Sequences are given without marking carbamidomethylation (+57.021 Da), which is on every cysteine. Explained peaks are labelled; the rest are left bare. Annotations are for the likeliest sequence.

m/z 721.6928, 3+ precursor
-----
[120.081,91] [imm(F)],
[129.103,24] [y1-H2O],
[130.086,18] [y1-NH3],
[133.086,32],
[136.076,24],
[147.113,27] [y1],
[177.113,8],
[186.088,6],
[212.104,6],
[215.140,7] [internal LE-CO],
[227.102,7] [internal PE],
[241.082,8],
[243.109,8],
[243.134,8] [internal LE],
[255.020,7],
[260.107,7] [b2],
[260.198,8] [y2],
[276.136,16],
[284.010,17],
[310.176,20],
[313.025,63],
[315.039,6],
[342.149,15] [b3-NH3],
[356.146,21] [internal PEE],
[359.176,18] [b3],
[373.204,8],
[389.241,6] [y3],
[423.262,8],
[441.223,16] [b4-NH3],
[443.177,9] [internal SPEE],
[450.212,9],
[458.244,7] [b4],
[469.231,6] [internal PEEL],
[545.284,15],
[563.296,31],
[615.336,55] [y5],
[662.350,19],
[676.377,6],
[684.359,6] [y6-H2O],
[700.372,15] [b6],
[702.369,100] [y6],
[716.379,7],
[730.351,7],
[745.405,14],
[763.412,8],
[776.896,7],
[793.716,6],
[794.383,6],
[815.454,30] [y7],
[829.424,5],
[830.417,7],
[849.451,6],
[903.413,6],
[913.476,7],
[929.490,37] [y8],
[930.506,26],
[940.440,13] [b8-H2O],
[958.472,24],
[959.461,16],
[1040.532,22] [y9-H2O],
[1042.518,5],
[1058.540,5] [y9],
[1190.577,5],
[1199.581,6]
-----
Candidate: QMVVLEEEFQ[Deamidated]NISPEELK (strong); or QMVVLEEEFQN[Deamidated]ISPEELK (very weak)
Chemical formula: C95H151N21O34S; Theoretical neutral mass: 2162.0453 Da; Error: +5.2 ppm; Intensity explained: 54%; Stretches of unproven order: Q1-M2, L5-E6, E7-F9, P14-E15

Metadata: Sampled organism(s): Homo sapiens. Digestion was done with trypsin. Fragmentation = HCD.